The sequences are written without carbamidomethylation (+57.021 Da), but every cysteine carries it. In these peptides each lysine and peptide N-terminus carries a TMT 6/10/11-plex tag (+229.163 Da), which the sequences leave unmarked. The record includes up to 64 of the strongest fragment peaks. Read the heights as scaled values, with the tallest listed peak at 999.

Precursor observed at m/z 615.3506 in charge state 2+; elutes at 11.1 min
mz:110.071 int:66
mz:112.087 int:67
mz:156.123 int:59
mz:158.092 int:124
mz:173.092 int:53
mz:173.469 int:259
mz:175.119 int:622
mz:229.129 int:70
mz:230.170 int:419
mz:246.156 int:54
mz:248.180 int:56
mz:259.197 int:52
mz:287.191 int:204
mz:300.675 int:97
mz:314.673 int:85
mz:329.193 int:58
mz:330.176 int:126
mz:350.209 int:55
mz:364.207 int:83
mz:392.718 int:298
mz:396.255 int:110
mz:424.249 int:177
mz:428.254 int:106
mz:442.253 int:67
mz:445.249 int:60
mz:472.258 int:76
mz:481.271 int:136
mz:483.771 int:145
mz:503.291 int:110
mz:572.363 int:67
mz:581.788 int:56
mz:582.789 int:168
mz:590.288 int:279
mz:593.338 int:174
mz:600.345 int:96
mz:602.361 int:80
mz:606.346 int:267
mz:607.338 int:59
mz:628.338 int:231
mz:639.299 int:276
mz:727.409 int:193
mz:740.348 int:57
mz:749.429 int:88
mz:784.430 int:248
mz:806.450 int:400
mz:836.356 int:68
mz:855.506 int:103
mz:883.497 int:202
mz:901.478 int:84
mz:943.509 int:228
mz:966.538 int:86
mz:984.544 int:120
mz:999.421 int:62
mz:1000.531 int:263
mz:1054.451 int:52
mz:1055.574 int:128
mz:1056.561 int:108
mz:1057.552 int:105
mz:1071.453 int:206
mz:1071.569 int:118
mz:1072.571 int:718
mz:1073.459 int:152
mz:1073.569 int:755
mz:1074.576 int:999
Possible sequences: {"GHGFVGVTAR": 0.99}
Molecular formula: C52[13C]4H89N16[15N]O14; Theoretical neutral mass: 1228.6879 Da; Explained intensity: 50%; Source protein: Large ribosomal subunit protein uL3 (CTHT_0004490, G0RXW1); Observed mass: 1228.687 Da
Explained peaks:
mz:110.071 int:66 <immonium H>
mz:112.087 int:67 <immonium R-NH3>
mz:156.123 int:59 <?>
mz:158.092 int:124 <y1-NH3>
mz:173.092 int:53 <int(TA)>
mz:173.469 int:259 <?>
mz:175.119 int:622 <y1>
mz:229.129 int:70 <y2-NH3>
mz:230.170 int:419 <whole tag>
mz:246.156 int:54 <y2>
mz:248.180 int:56 <?>
mz:259.197 int:52 <a1>
mz:287.191 int:204 <b1>
mz:300.675 int:97 <?>
mz:314.673 int:85 <?>
mz:329.193 int:58 <y3-H2O>
mz:330.176 int:126 <y3-NH3>
mz:350.209 int:55 <?>
mz:364.207 int:83 <b5^2>
mz:392.718 int:298 <b6^2>
mz:396.255 int:110 <a2>
mz:424.249 int:177 <b2>
mz:428.254 int:106 <?>
mz:442.253 int:67 <b7^2>
mz:445.249 int:60 <?>
mz:472.258 int:76 <y9^2>
mz:481.271 int:136 <b3>
mz:483.771 int:145 <b8-H2O^2>
mz:503.291 int:110 <y5>
mz:572.363 int:67 <?>
mz:581.788 int:56 <?>
mz:582.789 int:168 <?>
mz:590.288 int:279 <?>
mz:593.338 int:174 <?>
mz:600.345 int:96 <a4>
mz:602.361 int:80 <y6>
mz:606.346 int:267 <precursor-H2O^2>
mz:607.338 int:59 <?>
mz:628.338 int:231 <b4>
mz:639.299 int:276 <?>
mz:727.409 int:193 <b5>
mz:740.348 int:57 <?>
mz:749.429 int:88 <y7>
mz:784.430 int:248 <b6>
mz:806.450 int:400 <y8>
mz:836.356 int:68 <?>
mz:855.506 int:103 <a7>
mz:883.497 int:202 <b7>
mz:901.478 int:84 <?>
mz:943.509 int:228 <y9>
mz:966.538 int:86 <b8-H2O>
mz:984.544 int:120 <b8>
mz:999.421 int:62 <?>
mz:1000.531 int:263 <?>
mz:1054.451 int:52 <?>
mz:1055.574 int:128 <b9>
mz:1056.561 int:108 <?>
mz:1057.552 int:105 <?>
mz:1071.453 int:206 <?>
mz:1071.569 int:118 <?>
mz:1072.571 int:718 <?>
mz:1073.459 int:152 <?>
mz:1073.569 int:755 <?>
mz:1074.576 int:999 <?>
Probable second peptide in the scan: YMDTQGER (2+), giving y5 590.288, b3 639.299, b4 740.348, y7 836.356

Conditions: This sample is of Thermochaetoides thermophila origin. Recorded for this sample: strain: CGMCC 3.17990; material: mycelium; medium: CCM medium; time: 3 days growth; temperature: 30, 50 and 55 °C mixed in one TMT set; fraction: 4. Enzymatic digestion was performed using trypsin. Instrument and fragmentation method: Q Exactive Plus, HCD.